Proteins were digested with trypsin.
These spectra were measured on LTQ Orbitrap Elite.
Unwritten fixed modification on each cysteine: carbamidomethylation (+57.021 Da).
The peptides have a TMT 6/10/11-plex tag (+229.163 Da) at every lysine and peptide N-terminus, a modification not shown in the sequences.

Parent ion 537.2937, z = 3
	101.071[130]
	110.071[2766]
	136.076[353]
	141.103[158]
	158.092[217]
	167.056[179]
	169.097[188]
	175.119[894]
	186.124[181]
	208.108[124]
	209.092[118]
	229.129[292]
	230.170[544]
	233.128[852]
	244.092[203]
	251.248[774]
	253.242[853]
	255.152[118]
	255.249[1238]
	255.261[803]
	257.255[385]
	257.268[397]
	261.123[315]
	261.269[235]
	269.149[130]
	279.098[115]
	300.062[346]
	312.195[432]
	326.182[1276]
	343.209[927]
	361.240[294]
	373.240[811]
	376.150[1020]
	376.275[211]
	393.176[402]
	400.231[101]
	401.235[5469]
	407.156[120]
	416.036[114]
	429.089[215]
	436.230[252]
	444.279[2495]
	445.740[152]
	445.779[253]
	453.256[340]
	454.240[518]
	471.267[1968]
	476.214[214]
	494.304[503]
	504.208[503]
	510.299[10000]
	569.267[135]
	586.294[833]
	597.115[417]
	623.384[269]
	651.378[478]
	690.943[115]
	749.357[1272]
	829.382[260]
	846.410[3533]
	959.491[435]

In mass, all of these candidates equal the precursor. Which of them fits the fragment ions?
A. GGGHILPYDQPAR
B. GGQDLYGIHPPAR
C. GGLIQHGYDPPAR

Option A.

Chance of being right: 99%
Fragment assignments: 401.235 (b3), 846.410 (y7), 110.071 (imm H), 471.267 (y4), 326.182 (y3-NH3), 749.357 (y6), 376.150 (internal PYD), 343.209 (y3), 175.119 (y1), 233.128 (internal PY-CO), 586.294 (y5), 373.240 (a3), 230.170 (intact tag), 454.240 (y4-NH3), 504.208 (internal PYDQ), 651.378 (b5), 959.491 (y8), 136.076 (imm Y), 453.256 (y4-H2O), 261.123 (internal PY), 229.129 (y2-NH3), 623.384 (a5), 829.382 (y7-NH3), 158.092 (y1-NH3), 244.092 (internal DQ), 169.097 (internal PA), 141.103 (internal PA-CO), 569.267 (y5-NH3), 101.071 (imm Q), 407.156 (internal YDQ), 279.098 (internal YD)